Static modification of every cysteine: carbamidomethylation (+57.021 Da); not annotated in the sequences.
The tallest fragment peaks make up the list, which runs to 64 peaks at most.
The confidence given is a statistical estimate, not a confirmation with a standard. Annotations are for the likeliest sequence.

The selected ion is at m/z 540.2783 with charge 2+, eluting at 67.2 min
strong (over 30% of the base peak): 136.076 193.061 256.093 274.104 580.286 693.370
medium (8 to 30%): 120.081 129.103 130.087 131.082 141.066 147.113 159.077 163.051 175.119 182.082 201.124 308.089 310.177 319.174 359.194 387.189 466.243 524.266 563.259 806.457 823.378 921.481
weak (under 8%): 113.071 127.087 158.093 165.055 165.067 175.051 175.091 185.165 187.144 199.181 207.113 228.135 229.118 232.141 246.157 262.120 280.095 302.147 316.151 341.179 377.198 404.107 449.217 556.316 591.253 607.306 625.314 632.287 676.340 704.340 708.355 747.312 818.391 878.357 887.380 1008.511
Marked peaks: y6 at 693.370 | y5 at 580.286 | b3 at 274.104 | b3-H2O at 256.093 | y8 at 921.481 | y1 at 175.119 | DI-CO internal at 201.124 | immonium F at 120.081 | y7 at 806.457 | a4 at 359.194 | y4 at 466.243 | a2 at 131.082 | b2 at 159.077 | b2-H2O at 141.066 | y3 at 319.174 | b4 at 387.189 | y5-NH3 at 563.259 | y1-NH3 at 158.093 | y2 at 232.141 | DI internal at 229.118 | IN internal at 228.135 | y3-NH3 at 302.147 | y9 at 1008.511 | SDI internal at 316.151 | y6-NH3 at 676.340 | NF internal at 262.120 | y4-NH3 at 449.217
Top candidate: ASDIINFSGR
Estimated probability: 99%
Chemical formula: C46H74N14O16 | Theoretical neutral mass: 1078.5407 Da | Mass error: +1.2 ppm | Explained intensity: 62% | Bond coverage: 9 of 9 | Taxon: Bombyx mori | Cleavage: one end was not made by the enzyme | Order not shown by the fragments: none

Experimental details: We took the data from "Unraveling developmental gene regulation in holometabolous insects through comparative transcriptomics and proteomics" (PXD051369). This sample is of Bombyx mori origin. enzyme=trypsin. These are HCD spectra acquired on Orbitrap Exploris 480.